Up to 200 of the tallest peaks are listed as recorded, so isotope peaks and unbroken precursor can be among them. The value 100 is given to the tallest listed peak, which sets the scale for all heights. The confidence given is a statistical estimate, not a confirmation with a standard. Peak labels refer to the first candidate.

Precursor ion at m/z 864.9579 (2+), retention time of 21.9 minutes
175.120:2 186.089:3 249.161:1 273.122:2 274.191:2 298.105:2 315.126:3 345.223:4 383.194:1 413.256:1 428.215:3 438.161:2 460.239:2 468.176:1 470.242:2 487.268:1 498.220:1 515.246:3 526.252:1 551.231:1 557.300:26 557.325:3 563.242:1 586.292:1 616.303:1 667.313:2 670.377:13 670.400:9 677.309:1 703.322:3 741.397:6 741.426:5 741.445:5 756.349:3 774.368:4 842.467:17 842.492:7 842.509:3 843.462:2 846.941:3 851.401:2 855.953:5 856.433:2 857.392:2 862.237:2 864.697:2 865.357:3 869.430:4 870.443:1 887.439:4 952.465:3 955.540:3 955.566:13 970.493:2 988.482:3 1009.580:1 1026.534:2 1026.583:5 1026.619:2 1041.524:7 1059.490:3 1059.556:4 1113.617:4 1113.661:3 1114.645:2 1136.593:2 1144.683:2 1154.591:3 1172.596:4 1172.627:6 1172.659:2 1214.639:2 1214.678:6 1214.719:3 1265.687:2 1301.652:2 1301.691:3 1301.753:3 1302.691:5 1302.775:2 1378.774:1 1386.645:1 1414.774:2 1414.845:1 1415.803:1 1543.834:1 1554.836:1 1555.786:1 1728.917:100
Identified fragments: 175.12 y1, 186.09 b2, 274.19 y2, 298.11 b3-NH3, 315.13 b3, 345.22 y3, 383.19 internal PDAV, 428.22 b4, 460.24 y4, 498.22 b5-NH3, 515.25 b5, 557.30 y5, 557.33 y11²⁺, 616.30 b6, 670.38 y6, 703.32 b7, 741.43 y7, 756.35 b8-H2O, 774.37 b8, 842.47 y8, 843.46 y8 13C, 855.95 prec-H2O²⁺, 856.43 prec-NH3²⁺, 869.43 b9-H2O, 870.44 b9-H2O 13C, 887.44 b9, 955.57 y9, 970.49 b10-H2O, 988.48 b10, 1009.58 y10-NH3, 1026.58 y10, 1041.52 b11-H2O, 1059.56 b11, 1113.62 y11, 1154.59 b12-H2O, 1172.63 b12, 1214.68 y12, 1301.69 y13, 1414.77 y14, 1543.83 y15, 1554.84 b16, 1728.92 prec
Candidate: GQELSTSALTALPDAVR - 99%
Modifications: none
Elemental formula: C73H125N21O27
Error: -2.4 ppm
Explained intensity: 72%
Neutral mass: 1727.901 Da

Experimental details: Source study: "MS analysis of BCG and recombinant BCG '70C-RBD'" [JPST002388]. Recorded for this sample: organism: Mycobacterium bovis BCG; medium: Sauton medium; extract: SDS-PAGE gel band, in-gel trypsin digest. Proteins were cut into peptides with trypsin. The mass spectrometer was TripleTOF 5600.